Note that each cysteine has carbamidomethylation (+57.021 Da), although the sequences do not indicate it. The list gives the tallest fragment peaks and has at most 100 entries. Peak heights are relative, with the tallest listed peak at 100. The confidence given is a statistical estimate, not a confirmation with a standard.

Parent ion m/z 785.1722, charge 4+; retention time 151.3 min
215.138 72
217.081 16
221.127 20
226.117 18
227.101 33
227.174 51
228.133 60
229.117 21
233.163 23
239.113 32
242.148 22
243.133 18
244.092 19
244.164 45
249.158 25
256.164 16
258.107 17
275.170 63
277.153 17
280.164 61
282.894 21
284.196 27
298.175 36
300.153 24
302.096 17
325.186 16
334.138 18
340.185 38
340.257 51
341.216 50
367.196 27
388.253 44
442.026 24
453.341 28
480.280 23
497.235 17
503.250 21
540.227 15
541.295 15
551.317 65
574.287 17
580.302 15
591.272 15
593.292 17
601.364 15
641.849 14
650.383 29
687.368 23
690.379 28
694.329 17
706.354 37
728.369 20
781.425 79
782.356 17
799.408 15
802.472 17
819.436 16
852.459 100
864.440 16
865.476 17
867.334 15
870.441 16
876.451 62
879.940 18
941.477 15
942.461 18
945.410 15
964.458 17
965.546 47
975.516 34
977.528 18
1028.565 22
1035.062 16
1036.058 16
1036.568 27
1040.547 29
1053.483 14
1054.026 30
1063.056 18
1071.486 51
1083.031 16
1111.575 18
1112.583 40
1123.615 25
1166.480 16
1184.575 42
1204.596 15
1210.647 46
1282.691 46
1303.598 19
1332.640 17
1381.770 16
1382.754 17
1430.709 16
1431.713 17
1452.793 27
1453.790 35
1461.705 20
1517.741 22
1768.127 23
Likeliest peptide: TLSEEKPDGNIFVSPLSISSALAMVYLGAK
ID confidence: probable
Other contenders: nothing close
Chemical formula: C141H229N33O45S
Matched intensity: 34%
Protein: Leukocyte elastase inhibitor (SERPINB1, A0A671VW89)
Residues: 75-104
Species: Sparus aurata
Precursor neutral mass: 3136.660 Da
Labelled peaks: {"y8": 852.459, "y7": 781.425, "b2": 215.138, "y5": 551.317, "y3": 275.170, "internal SPL-H2O": 280.164, "b10": 1071.486, "y9": 965.546, "y12": 1210.647, "y4": 388.253, "b11": 1184.575, "internal SPL": 298.175, "y6": 650.383, "y10": 1036.568, "y11": 1123.615, "internal LGA": 242.148, "b14": 1517.741, "y19^2": 977.528, "b13 isotope": 1431.713, "internal PDGNI": 497.235, "b13": 1430.709, "internal ALA": 256.164, "b16^2": 864.440, "b10-H2O": 1053.483}

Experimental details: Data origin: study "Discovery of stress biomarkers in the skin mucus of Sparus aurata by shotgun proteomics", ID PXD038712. The sample was obtained from Sparus aurata. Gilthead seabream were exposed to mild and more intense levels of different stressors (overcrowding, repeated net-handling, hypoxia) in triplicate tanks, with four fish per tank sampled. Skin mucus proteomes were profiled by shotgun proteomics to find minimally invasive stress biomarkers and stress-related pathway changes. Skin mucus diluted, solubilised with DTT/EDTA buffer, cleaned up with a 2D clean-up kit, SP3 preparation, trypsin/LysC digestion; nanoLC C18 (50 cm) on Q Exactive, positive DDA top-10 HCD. Sample details: material: skin mucus; treatment: hypoxia. Digestion enzyme: trypsin. Recorded on Q Exactive.